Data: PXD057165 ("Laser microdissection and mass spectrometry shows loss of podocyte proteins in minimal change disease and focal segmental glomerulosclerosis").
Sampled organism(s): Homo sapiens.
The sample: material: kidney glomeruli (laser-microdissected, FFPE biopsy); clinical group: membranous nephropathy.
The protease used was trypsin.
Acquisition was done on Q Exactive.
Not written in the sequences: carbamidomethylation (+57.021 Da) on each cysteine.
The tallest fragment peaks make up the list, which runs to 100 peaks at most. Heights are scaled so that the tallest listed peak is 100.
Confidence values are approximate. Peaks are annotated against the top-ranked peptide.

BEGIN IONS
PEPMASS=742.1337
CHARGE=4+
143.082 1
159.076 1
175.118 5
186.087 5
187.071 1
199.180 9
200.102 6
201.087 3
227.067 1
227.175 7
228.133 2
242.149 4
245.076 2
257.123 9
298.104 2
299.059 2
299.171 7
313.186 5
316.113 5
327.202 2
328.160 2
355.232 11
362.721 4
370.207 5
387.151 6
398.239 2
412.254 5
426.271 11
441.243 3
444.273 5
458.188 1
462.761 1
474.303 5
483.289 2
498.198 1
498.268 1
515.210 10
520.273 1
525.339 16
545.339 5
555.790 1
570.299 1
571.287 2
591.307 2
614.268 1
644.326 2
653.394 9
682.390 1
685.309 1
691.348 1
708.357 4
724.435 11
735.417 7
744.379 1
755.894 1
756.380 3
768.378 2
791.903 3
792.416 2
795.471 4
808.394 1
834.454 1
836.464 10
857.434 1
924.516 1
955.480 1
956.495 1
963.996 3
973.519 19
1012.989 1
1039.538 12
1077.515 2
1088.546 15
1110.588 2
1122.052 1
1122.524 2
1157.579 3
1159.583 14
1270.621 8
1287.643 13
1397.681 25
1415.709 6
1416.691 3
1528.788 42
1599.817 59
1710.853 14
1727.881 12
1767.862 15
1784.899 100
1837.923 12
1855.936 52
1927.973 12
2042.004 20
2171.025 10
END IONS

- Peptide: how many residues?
  Number of residues: 28.

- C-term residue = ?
  R = arginine.

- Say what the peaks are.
  175.118	y(1)
474.303	y(4)
545.339	y(5)
735.417	y(6)
836.464	y(7)
973.519	y(8)
1088.546	y(9)
1159.583	y(10)
1287.643	y(11)
644.326	y(11)(2+)
1415.709	y(12)
708.357	y(12)(2+)
1528.788	y(13)
1599.817	y(14)
1727.881	y(15)
1784.899	y(16)
1855.936	y(17)
963.996	y(18)(2+)
2042.004	y(19)
2171.025	y(20)
1270.621	y(24)(2+)
227.175	b(2)
355.232	b(3)
426.271	b(4)
525.339	b(5)
653.394	b(6)
724.435	b(7)
795.471	b(8)
924.516	b(9)
1039.538	b(10)
1110.588	b(11)
956.495	y(8)-NH3
571.287	y(10)-H2O(2+)
1397.681	y(12)-H2O
755.894	y(13)-H2O(2+)
756.380	y(13)-NH3(2+)
791.903	y(14)-NH3(2+)
1710.853	y(15)-NH3
1767.862	y(16)-NH3
1837.923	y(17)-H2O
955.480	y(18)-NH3(2+)
1012.989	y(19)-NH3(2+)
1077.515	y(20)-NH3(2+)
199.180	a(2)
143.082	internal-AA
159.076	internal-DA-CO
186.087	internal-GQ
187.071	internal-DA
200.102	internal-QA
201.087	internal-AE
227.067	internal-ED-H2O
228.133	internal-VQ
242.149	internal-LQ
245.076	internal-ED
257.123	internal-QQ
298.104	internal-AED-H2O
299.171	internal-QAV
313.186	internal-LQA
316.113	internal-AED
328.160	internal-QQA
370.207	internal-LQQ
387.151	internal-AAED
412.254	internal-LQAV
441.243	internal-QALQ

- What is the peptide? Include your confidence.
  * ILQAVQAAEDAAGQALQQADHTW[+3.9949]ATVVR, probable, 90%

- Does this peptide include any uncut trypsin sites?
  There are none.